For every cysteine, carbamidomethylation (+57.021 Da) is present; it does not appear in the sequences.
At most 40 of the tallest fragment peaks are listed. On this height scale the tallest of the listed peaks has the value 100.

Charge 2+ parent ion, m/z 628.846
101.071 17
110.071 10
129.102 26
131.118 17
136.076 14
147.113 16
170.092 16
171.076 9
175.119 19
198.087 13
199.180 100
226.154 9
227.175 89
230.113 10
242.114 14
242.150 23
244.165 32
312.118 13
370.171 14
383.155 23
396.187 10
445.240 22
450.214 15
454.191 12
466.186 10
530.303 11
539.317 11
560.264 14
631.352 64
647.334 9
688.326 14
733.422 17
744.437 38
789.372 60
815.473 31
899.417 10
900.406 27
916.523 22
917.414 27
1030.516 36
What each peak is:
y_1 +K	147.113
y_2 +P	244.165
y_4 +SN	445.240
y_5 +D	560.264
y_6 +Q	688.326
y_7 +T	789.372
y_9 +LQ	1030.516
b_2 +LL	227.175
y_1-H2O	129.102
y_2-H2O	226.154
y_8-H2O	899.417
y_8-NH3	900.406
y_8-H2O^2	450.214
a_2	199.180
int(QT)	230.113
int(LQ)	242.150
imm. Q	101.071
Rank 1: LLLQTQDSNPK (prob. 0.99)
Chemical formula: C54H93N15O19 | Bonds covered: 7 of 10 | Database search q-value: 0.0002 | From protein: ADP/ATP translocase (D9Q98_004544, A0A9D4YXJ0) | Precursor neutral mass: 1255.677 Da | Order taken from the database: L3-Q4, S8-N9

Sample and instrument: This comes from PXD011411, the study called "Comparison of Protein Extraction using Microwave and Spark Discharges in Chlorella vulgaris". In terms of species, the sample is from Chlorella vulgaris. The sample: material: whole cells; treatment: spark discharge; extract: pellet; time: directly processed. Proteins were subjected to digestion with trypsin. MS2 spectra: HCD, acquired on Q Exactive.